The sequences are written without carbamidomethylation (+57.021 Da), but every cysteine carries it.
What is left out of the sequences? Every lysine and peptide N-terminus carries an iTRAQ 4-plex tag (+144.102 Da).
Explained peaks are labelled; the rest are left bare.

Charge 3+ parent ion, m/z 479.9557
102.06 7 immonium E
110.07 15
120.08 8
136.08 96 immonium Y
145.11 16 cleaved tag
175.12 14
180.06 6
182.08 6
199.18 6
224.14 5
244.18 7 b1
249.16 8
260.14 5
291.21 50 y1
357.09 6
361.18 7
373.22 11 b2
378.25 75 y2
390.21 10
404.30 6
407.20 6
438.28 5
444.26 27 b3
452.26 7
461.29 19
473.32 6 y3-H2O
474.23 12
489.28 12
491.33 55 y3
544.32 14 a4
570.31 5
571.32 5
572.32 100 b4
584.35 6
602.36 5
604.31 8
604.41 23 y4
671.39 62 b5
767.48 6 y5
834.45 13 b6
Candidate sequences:
* VEAQVYILSK, 99%
Formula: C61[13C]6H112N14[15N]2O18 | Share of listed intensity explained: 75% | Bonds covered: 9 of 9 | Protein's organism: Mus musculus | Measured neutral mass: 1436.845 Da | Residues the ladder does not order: none

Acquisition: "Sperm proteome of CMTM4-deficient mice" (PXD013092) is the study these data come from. The specimen is from Mus musculus. Protein digestion was performed with trypsin. Run on Q Exactive.